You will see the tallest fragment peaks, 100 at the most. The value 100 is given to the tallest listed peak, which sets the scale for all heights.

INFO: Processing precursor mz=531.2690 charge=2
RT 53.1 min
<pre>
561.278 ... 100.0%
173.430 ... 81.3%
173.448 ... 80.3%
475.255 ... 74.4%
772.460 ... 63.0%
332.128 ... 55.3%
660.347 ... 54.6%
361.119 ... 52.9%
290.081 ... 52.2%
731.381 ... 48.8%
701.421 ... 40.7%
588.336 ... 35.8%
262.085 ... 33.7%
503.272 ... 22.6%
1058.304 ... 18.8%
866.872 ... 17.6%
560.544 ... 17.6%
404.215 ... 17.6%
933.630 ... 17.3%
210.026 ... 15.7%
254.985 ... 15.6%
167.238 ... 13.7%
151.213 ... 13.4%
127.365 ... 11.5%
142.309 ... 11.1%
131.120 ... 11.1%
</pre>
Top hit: C(cam)EALLAQEK, probability 99%
Chemical formula: C44H76N12O16S; Monoisotopic mass: 1060.5223 Da; Explained intensity: 38%; Cleavages seen: 5 of 8; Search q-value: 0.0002
Annotation:
262.09  a2
290.08  b2
361.12  b3
404.22  y3
475.26  y4
588.34  y5
701.42  y6
772.46  y7

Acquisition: Sample from Mus musculus. Sample conditions: material: testis lysate; treatment: SLX/SLXL1 antibody immunoprecipitation. Protein cleavage by trypsin. Note that fragmentation was by HCD.